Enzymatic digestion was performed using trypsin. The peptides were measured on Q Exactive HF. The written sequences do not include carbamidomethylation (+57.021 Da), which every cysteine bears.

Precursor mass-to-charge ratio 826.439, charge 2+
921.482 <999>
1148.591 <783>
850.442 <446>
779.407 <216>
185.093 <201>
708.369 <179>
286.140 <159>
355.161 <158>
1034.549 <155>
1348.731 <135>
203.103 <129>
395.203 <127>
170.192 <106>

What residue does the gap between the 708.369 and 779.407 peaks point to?
That is a gap of 71.038, so it matches alanine (A) (residue mass 71.037).

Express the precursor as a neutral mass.
A neutral mass of 1650.863 Da follows from (m/z − 1.00728) × 2.

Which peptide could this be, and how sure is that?
1. TTTSINLAAALAEYGR (99%)

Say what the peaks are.
b(2)-H2O at 185.093; b(2) at 203.103; b(3)-H2O at 286.140; y(3) at 395.203; y(6) at 708.369; y(7) at 779.407; y(8) at 850.442; y(9) at 921.482; y(10) at 1034.549; y(11) at 1148.591; y(13) at 1348.731

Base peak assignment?
The ion y(9) gives the peak at m/z 921.482; it corresponds to the last 9 residues (AAALAEYGR), charge 1+.

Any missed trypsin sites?
The peptide contains none.

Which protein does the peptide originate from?
Chromosome partitioning ATPase (MLI01_30810, A0A4Y4B9E9, Microbacterium maritypicum), residues 57 to 72; it is shared, with other genes numbering 2.